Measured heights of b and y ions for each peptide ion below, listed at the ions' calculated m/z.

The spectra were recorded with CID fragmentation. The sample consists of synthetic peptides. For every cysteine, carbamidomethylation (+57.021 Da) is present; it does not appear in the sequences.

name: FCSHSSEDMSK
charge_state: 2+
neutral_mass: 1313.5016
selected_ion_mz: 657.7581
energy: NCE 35
ms2:
  - [1168.403, 19, "b10"]
  - [1167.441, 9, "y10"]
  - [1081.371, 22, "b9"]
  - [1007.410, 100, "y9"]
  - [950.331, 53, "b8"]
  - [920.378, 35, "y8"]
  - [835.304, 17, "b7"]
  - [783.319, 72, "y7"]
  - [706.261, 4, "b6"]
  - [696.287, 23, "y6"]
  - [619.229, 23, "b5"]
  - [609.255, 18, "y5"]
  - [584.705, 10, "b10^2+"]
  - [584.224, 41, "y10^2+"]
  - [541.189, 4, "b9^2+"]
  - [532.197, 21, "b4"]
  - [504.209, 33, "y9^2+"]
  - [480.212, 23, "y4"]
  - [460.693, 18, "y8^2+"]
  - [395.138, 9, "b3"]
  - [365.185, 38, "y3"]
  - [308.106, 21, "b2"]
  - [234.145, 9, "y2"]

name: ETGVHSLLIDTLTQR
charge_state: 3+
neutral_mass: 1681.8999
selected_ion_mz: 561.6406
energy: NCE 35
ms2:
  - [950.531, 7, "b9"]
  - [846.468, 11, "y7"]
  - [837.446, 18, "b8"]
  - [754.901, 7, "b14^2+"]
  - [733.384, 57, "y6"]
  - [726.912, 4, "y13^2+"]
  - [724.362, 7, "b7"]
  - [690.872, 14, "b13^2+"]
  - [640.348, 50, "b12^2+"]
  - [618.357, 36, "y5"]
  - [583.806, 25, "b11^2+"]
  - [533.282, 32, "b10^2+"]
  - [524.246, 11, "b5"]
  - [517.309, 36, "y4"]
  - [480.280, 11, "y8^2+"]
  - [475.769, 43, "b9^2+"]
  - [423.738, 18, "y7^2+"]
  - [419.227, 11, "b8^2+"]
  - [404.225, 100, "y3"]
  - [367.196, 7, "y6^2+"]
  - [309.682, 7, "y5^2+"]
  - [303.178, 11, "y2"]

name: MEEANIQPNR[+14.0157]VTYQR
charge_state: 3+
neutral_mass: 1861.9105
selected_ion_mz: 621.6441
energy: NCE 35
ms2:
  - [866.442, 69, "y14^2+"]
  - [816.356, 7, "b7"]
  - [801.921, 100, "y13^2+"]
  - [737.400, 33, "y12^2+"]
  - [701.881, 59, "y11^2+"]
  - [699.346, 5, "b12^2+"]
  - [688.297, 10, "b6"]
  - [666.357, 1, "y5"]
  - [648.822, 1, "b11^2+"]
  - [644.860, 19, "y10^2+"]
  - [599.288, 3, "b10^2+"]
  - [588.318, 92, "y9^2+"]
  - [575.213, 5, "b5"]
  - [567.289, 4, "y4"]
  - [524.288, 47, "y8^2+"]
  - [466.241, 4, "y3"]
  - [461.170, 6, "b4"]
  - [390.133, 7, "b3"]
  - [261.090, 20, "b2"]
  - [233.624, 1, "y3^2+"]

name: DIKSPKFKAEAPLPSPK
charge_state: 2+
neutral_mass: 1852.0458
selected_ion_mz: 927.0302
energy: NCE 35
ms2:
  - [1609.895, 3, "b15"]
  - [1496.847, 15, "y14"]
  - [1425.810, 36, "b13"]
  - [1409.815, 55, "y13"]
  - [1312.726, 6, "b12"]
  - [1215.673, 18, "b11"]
  - [1184.667, 21, "y11"]
  - [1144.636, 17, "b10"]
  - [1037.599, 18, "y10"]
  - [1015.594, 3, "b9"]
  - [944.556, 6, "b8"]
  - [909.504, 43, "y9"]
  - [869.517, 100, "y16^2+"]
  - [853.977, 9, "b16^2+"]
  - [838.467, 9, "y8"]
  - [816.461, 7, "b7"]
  - [812.975, 29, "y15^2+"]
  - [805.451, 19, "b15^2+"]
  - [761.935, 1, "b14^2+"]
  - [748.927, 44, "y14^2+"]
  - [713.409, 4, "b13^2+"]
  - [709.424, 28, "y7"]
  - [705.411, 17, "y13^2+"]
  - [669.393, 3, "b6"]
  - [656.885, 10, "y12^2+"]
  - [638.387, 21, "y6"]
  - [541.334, 2, "y5"]
  - [444.245, 15, "b4"]
  - [428.250, 21, "y4"]
  - [357.213, 3, "b3"]
  - [331.198, 2, "y3"]

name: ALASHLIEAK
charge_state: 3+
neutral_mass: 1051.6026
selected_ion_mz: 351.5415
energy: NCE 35
ms2:
  - [491.290, 6, "y9^2+"]
  - [434.748, 100, "y8^2+"]
  - [418.237, 1, "b8^2+"]
  - [399.229, 2, "y7^2+"]
  - [218.150, 3, "y2"]
  - [185.128, 10, "b2"]

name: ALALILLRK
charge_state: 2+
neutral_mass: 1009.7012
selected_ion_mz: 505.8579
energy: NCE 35
ms2:
  - [864.603, 23, "b8"]
  - [826.587, 41, "y7"]
  - [755.550, 34, "y6"]
  - [708.502, 3, "b7"]
  - [642.466, 99, "y5"]
  - [595.418, 10, "b6"]
  - [529.382, 86, "y4"]
  - [482.334, 23, "b5"]
  - [470.339, 20, "y8^2+"]
  - [432.805, 4, "b8^2+"]
  - [416.298, 33, "y3"]
  - [413.797, 100, "y7^2+"]
  - [378.279, 24, "y6^2+"]
  - [369.250, 39, "b4"]
  - [321.737, 7, "y5^2+"]
  - [303.214, 12, "y2"]
  - [256.166, 51, "b3"]
  - [185.128, 30, "b2"]
  - [147.113, 2, "y1"]